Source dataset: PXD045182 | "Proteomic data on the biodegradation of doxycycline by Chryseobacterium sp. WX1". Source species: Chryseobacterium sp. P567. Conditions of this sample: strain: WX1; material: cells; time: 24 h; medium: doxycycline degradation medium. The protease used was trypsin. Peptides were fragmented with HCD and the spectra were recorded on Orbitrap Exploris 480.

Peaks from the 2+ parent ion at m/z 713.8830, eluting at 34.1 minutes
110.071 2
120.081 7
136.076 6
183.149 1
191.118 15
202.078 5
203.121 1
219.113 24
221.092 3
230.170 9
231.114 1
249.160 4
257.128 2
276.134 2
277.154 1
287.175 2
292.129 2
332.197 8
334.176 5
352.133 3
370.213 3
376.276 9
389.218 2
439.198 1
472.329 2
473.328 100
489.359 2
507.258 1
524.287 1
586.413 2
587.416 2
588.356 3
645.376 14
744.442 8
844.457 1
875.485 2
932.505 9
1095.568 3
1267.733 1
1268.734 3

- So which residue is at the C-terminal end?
  Lysine, i.e. K.

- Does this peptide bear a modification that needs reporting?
  Yes, it has a TMT 6/10/11-plex tag on K11.

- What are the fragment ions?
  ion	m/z
y1 +K(tmt)	376.28
y2 +P	473.33
y3 +D	588.36
y4 +G	645.38
y5 +V	744.44
y6 +M	875.49
y7 +G	932.51
y8 +Y	1095.57
b2 +AF	219.11
b3 +L	332.20
a2	191.12
int MV-CO	203.12
int YG	221.09
int MV	231.11
int LY-CO	249.16
int LY	277.15
int LYG	334.18
int YGM	352.13
F immonium	120.08
Y immonium	136.08
cleaved tag	230.17

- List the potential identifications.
  AFLYGMVGDPK(tmt) 0.99